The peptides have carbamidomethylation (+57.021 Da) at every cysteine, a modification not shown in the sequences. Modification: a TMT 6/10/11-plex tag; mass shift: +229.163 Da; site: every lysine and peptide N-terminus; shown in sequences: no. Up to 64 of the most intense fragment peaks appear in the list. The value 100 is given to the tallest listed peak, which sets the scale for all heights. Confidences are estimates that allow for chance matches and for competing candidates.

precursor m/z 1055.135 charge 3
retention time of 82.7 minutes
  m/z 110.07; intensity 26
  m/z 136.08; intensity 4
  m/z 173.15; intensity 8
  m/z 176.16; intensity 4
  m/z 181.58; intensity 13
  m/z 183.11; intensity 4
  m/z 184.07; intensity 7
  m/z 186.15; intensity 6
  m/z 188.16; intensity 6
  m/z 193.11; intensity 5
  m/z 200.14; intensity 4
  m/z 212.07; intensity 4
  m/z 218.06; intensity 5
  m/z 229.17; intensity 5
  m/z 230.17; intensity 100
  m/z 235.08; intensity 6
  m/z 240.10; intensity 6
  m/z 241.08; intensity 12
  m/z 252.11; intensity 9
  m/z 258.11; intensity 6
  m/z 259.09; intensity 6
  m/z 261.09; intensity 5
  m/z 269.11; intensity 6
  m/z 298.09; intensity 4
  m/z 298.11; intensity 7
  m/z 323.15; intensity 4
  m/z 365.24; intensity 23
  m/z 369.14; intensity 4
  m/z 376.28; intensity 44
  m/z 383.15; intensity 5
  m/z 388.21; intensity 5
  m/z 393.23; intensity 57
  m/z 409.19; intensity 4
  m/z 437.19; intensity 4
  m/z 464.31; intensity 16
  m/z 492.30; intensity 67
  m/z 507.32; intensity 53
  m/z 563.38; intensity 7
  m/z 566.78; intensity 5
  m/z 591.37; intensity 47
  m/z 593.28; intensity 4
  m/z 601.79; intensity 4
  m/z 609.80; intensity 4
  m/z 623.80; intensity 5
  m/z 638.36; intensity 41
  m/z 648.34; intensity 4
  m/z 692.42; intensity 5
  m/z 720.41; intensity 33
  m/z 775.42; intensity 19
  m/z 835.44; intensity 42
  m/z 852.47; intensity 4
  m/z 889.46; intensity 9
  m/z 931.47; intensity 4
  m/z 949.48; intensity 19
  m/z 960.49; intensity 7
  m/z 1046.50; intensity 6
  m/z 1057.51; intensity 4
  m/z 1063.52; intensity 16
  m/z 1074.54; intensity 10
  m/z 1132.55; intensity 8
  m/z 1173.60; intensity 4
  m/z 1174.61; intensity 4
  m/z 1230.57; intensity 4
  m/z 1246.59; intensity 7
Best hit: YVVEDNNS(ph)NMEEEQVNANHMMK
Certainty: 99%
Mods: phosphorylation on S8 | Elemental formula: C122[13C]8H206N33[15N]2O48PS3 | Monoisotopic mass: 3162.3863 Da | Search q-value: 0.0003 | Observed mass: 3162.383 Da
Fragment matches:
tag ion	230.17
b(2)	492.30
b(1)	393.23
y(2)	507.32
b(3)	591.37
y(1)	376.28
b(5)	835.44
y(3)	638.36
b(4)	720.41
Imm-H	110.07
a(1)	365.24
b(6)	949.48
y(4)	775.42
b(7)	1063.52
a(2)	464.31
EE-H2O internal	241.08
y(7)	1074.54
y(5)	889.46
NH internal	252.11
b(8)-H3PO4	1132.55
b(9)-H3PO4	1246.59
y(6)	960.49
a(3)	563.38
EQ internal	258.11
EE internal	259.09
EQ-H2O internal	240.10
b(7)-NH3	1046.50
HM internal	269.11
ME internal	261.09
y(4) 2+	388.21
NHM internal	383.15
a(4)	692.42
ANH internal	323.15
y(7)-NH3	1057.51
NANH internal	437.19
Imm-Y	136.08
y(8) M+1	1174.61
y(8)	1173.60
b(6)-H2O	931.47

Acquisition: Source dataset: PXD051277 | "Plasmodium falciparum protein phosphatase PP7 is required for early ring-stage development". Sample from Plasmodium falciparum 3D7. Digested with trypsin. Setup: Orbitrap Eclipse, HCD.